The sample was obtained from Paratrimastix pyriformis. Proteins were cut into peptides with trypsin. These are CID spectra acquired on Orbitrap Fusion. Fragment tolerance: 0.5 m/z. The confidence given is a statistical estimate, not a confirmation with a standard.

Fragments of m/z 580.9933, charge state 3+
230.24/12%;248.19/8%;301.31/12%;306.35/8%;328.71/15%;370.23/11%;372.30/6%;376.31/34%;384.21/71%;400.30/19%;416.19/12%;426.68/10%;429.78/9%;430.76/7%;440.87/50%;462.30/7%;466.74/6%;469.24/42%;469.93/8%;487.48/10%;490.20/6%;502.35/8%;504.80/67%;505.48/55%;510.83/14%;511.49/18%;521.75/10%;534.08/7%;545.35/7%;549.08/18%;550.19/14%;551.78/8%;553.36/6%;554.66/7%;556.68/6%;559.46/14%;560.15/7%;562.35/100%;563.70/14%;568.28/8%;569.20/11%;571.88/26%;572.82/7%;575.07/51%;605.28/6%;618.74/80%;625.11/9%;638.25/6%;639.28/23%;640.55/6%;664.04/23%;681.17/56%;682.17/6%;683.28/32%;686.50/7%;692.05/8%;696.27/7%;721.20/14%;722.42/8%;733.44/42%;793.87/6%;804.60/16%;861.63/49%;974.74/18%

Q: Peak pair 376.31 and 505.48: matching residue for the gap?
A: Gap: 129.17 | Match: glutamate (E) | Residue mass: 129.04

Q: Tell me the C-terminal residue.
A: K (lysine).

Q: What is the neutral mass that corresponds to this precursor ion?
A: 1739.958 Da, where the mass equals 3 times (m/z − 1.00728).

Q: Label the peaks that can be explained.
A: 376.31: y1 | 505.48: y2 | 733.44: y4 | 804.60: y5 | 861.63: y6 | 974.74: y7 | 502.35: b3 | 639.28: b4 | 384.21: b5(2+) | 440.87: b6(2+) | 469.24: b7(2+) | 504.80: b8(2+) | 562.35: b9(2+) | 683.28: b11(2+) | 487.48: y2-H2O | 618.74: y3 or b10(2+) | 575.07: prec-H2O(3+)

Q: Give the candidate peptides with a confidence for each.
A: [TMT6plex]-QSGHQLGADLEK[TMT6plex]
Confidence in the match: 99%
Close rivals: none found

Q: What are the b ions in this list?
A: b3, b4, b5, b6, b7, b8, b9 and b11.

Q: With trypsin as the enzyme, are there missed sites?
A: It has none.